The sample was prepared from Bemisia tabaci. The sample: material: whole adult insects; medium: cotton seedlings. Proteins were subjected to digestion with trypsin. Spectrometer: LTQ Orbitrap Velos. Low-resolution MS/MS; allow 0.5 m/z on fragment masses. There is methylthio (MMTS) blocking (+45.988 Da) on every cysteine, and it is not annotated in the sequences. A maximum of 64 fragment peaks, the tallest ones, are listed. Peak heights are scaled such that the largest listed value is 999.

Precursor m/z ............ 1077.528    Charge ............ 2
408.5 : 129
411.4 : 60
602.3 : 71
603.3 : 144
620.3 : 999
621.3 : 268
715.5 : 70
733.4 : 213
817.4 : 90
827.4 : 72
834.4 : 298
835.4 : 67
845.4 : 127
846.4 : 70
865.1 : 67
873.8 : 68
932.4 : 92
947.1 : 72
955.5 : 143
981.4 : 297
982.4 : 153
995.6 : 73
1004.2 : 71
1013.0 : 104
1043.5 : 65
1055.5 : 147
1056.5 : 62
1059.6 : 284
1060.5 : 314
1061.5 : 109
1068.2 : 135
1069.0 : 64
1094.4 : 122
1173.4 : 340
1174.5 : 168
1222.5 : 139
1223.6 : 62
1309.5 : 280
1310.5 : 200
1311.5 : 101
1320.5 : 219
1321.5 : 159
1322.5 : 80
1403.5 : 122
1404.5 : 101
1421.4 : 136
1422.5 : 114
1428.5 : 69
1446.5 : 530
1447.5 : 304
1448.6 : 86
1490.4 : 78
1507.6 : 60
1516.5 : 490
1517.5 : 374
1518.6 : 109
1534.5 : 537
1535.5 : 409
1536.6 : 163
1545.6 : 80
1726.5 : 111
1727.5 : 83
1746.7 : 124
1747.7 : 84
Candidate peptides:
1) MLYNSVHSQIFTLPDNFK: 90%
Modifications: none; Formula: C99H148N24O28S; Explained intensity: 77%; Cleavages seen: 10 of 17; Organism: Bemisia tabaci; Observed mass: 2153.041 Da; Stretches of unproven order: M1-L2, Y3-S5, P14-K18
Ions assigned: 620.3 [y5], 733.4 [y6], 834.4 [y7], 981.4 [y8], 1094.4 [y9], 1222.5 [y10], 1309.5 [y11], 1446.5 [y12], 1545.6 [y13], 955.5 [y16^2+], 845.4 [b7], 932.4 [b8], 1060.5 [b9], 1173.4 [b10], 1320.5 [b11], 1421.4 [b12], 1534.5 [b13], 602.3 [y5-18], 1428.5 [y12-18], 827.4 [b7-18], 1043.5 [b9-17], 1403.5 [b12-18], 1516.5 [b13-18], 1746.7 [y15 or b15], 1068.2 [parent-18^2+], 621.3 [y5 M+1], 835.4 [y7 M+1], 846.4 [b7 M+1], 982.4 [y8 M+1], 1061.5 [b9 M+1], 1174.5 [b10 M+1], 1223.6 [y10 M+1], 1310.5 [y11 M+1], 1321.5 [b11 M+1], 1422.5 [b12 M+1], 1447.5 [y12 M+1], 1517.5 [b13-18 M+1], 1535.5 [b13 M+1]